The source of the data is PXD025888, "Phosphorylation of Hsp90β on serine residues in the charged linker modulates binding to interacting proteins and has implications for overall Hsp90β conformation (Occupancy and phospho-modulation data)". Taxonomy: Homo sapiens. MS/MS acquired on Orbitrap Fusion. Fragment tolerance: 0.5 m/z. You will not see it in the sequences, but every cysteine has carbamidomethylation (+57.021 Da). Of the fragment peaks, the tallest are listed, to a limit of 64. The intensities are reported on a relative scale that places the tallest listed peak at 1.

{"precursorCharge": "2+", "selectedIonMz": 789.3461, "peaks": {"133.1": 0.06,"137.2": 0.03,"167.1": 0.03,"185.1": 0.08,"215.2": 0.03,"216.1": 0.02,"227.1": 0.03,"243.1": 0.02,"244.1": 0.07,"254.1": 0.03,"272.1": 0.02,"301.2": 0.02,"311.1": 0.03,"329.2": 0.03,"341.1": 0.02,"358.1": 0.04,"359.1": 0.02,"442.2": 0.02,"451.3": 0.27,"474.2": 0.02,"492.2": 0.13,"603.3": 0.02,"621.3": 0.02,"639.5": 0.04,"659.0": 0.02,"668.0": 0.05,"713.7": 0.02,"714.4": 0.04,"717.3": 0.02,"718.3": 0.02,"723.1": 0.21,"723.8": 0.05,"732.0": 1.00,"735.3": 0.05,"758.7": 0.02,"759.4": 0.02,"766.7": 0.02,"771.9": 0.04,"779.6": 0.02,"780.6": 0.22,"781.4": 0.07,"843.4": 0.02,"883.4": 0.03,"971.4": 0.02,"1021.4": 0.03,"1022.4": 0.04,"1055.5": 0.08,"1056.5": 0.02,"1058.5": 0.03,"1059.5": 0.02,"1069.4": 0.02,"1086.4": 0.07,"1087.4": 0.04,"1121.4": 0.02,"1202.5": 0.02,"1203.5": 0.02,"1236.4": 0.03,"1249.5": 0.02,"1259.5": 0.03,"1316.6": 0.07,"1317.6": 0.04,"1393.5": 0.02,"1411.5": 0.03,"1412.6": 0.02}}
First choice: DQGGFGDR(+10)NEYGSR(+10), probability 99%
Calculated mass: 1576.6769 Da | Matched intensity: 75% | Protein match: Far upstream element-binding protein 2 (KHSRP, Q92945) | Position in protein: 307-320 | Protein's organism: Homo sapiens | Stretches of unproven order: F5-D7
Assigned peaks: 167.1 (y1-H2O+); 185.1 (y1+); 227.1 (b2-NH3+); 244.1 (b2+); 254.1 (y2-H2O+); 272.1 (y2+); 301.2 (b3+); 311.1 (y3-H2O+); 329.2 (y3+); 341.1 (b4-NH3+); 358.1 (b4+); 451.3 (y7++); 474.2 (y4-H2O+); 492.2 (y4+); 603.3 (y5-H2O+); 621.3 (y5+); 717.3 (y6-H2O+); 723.1 (y13-H2O++); 732.0 (y13++); 735.3 (y6+); 780.6 (prec-H2O++); 843.4 (b8+); 883.4 (y7-H2O+); 1055.5 (y9-H2O+); 1058.5 (a10+); 1069.4 (b10-NH3+); 1086.4 (b10+); 1087.4 (b10+ isotope); 1202.5 (y10-H2O+); 1249.5 (b11+); 1259.5 (y11-H2O+); 1316.6 (y12-H2O+); 1393.5 (b13+)